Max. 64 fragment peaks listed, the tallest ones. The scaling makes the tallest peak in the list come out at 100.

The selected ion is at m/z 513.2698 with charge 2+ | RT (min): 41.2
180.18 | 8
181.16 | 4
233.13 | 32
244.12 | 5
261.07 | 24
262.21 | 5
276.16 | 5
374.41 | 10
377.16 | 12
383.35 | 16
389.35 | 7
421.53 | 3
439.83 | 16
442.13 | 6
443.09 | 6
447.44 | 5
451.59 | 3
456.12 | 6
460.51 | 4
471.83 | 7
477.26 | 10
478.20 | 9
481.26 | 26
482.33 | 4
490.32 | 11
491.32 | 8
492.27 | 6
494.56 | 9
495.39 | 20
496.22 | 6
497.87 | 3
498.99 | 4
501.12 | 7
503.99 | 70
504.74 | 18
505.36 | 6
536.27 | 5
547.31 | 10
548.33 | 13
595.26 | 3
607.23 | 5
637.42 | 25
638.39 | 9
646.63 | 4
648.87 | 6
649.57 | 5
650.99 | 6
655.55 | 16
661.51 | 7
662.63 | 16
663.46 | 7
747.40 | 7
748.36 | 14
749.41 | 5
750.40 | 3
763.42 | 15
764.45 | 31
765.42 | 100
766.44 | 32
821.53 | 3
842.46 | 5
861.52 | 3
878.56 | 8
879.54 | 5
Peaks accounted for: y2 +EK (276.16) | y3 +T (377.16) | y4 +L (490.32) | y5 +M[Oxidation] (637.42) | y6 +Q (765.42) | y6^2+ (383.35) | y7 +L (878.56) | y7^2+ (439.83) | b2 +FL (261.07) | b3 +Q (389.35) | b4 +M[Oxidation] (536.27) | y6-H2O (747.40) | y6-NH3 (748.36) | y6-H2O^2+ (374.41) | a2 (233.13) | precursor-H2O^2+ (503.99) | y5 isotope (638.39) | y6-NH3 isotope (749.41) | y6 isotope (766.44)
Likeliest peptide: FLQM[Oxidation]LTEK, confident, 99%
PTMs: oxidation on M4
Elemental formula: C46H76N10O14S
Monoisotopic mass: 1024.5263 Da
Matched intensity: 53%

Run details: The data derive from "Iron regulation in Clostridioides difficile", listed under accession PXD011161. The sample under study is from Clostridioides difficile 050-P50-2011. Cells lysed by sonication in urea/thiourea/CHAPS buffer, acetone precipitation, SDS-PAGE with lanes cut into 10 slices, in-gel trypsin digestion; nanoLC (self-packed C18, 80 min acetic acid/acetonitrile gradient) on an Orbitrap Elite. Sample conditions: material: cells (cytoplasmic proteome); genotype: wild type; treatment: low iron; dose: 0.2 µM iron; time: exponential growth phase; medium: Clostridium difficile minimal medium (CDMM). Protein cleavage by trypsin. Instrument: LTQ Orbitrap Elite, CID. Fragment m/z values are accurate only to about 0.5.